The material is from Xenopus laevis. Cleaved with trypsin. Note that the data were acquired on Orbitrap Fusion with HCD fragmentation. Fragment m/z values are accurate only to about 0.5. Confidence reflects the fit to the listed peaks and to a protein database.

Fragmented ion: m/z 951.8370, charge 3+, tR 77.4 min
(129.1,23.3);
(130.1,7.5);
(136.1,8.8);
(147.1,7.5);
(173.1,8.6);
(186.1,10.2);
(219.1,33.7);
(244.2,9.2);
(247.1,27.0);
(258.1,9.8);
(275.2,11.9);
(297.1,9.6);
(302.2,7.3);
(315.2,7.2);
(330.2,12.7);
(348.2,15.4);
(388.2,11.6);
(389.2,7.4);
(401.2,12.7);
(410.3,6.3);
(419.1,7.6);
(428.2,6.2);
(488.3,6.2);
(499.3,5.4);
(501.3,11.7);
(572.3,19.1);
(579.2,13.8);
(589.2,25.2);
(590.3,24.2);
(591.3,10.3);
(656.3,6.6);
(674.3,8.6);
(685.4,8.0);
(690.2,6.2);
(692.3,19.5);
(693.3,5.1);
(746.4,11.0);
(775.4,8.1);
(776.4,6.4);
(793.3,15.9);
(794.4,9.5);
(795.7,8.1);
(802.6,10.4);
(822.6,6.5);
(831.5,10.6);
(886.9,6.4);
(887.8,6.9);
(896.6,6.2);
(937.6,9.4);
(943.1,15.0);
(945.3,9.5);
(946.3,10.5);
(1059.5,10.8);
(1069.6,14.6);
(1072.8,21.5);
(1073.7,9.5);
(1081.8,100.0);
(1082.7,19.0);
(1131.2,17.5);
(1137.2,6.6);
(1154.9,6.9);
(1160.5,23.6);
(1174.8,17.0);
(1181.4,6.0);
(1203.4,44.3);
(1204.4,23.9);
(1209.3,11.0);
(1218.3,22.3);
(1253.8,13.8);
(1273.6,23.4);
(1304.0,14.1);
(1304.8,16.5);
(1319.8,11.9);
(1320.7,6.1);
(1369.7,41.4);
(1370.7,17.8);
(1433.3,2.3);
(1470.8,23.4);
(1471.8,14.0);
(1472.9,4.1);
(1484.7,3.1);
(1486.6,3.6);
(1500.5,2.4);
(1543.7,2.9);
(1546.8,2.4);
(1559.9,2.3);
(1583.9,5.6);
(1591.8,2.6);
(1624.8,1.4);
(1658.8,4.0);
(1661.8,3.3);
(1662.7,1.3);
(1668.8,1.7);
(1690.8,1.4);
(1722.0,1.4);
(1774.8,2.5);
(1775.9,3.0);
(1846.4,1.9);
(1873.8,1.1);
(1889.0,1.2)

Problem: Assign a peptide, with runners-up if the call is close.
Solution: VFTASSVPTENHITPGQSTDLVALLQK [0.98]

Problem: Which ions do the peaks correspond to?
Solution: y1-18 at 129.1, y1 at 147.1, a2 at 219.1, b2 at 247.1, y2-17 at 258.1, y2 at 275.2, b6(2+) at 297.1, b3-18 at 330.2, b3 at 348.2, y3 at 388.2, b4-18 at 401.2, b4 at 419.1, b5-18 at 488.3, y4 at 501.3, y5 at 572.3, b7-18 at 674.3, y13(2+) at 685.4, b7 or b13(2+) at 692.3, y10-18 at 1069.6, y20-18(2+) at 1072.8, y20(2+) at 1081.8, y21(2+) at 1131.2, y22(2+) at 1174.8, y23-18(2+) at 1209.3, y23(2+) at 1218.3, y24(2+) at 1253.8, y25(2+) at 1304.0, y13 at 1369.7, y13 M+1 at 1370.7, y14 at 1470.8, y14 M+1 at 1471.8, b14 at 1484.7, y15 at 1583.9

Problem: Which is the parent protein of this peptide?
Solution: Ubiquitin-associated protein 2 isoform X1 (ubap2.S, A0A8J0U316), residues 320 to 346.

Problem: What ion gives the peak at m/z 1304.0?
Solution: The ion at m/z 1304.0 is y25(2+), corresponding to the last 25 residues (TASSVPTENHITPGQSTDLVALLQK), charge 2+.

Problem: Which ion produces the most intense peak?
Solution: m/z 1081.8 corresponds to y20(2+), i.e. the last 20 residues (PTENHITPGQSTDLVALLQK), charge 2+.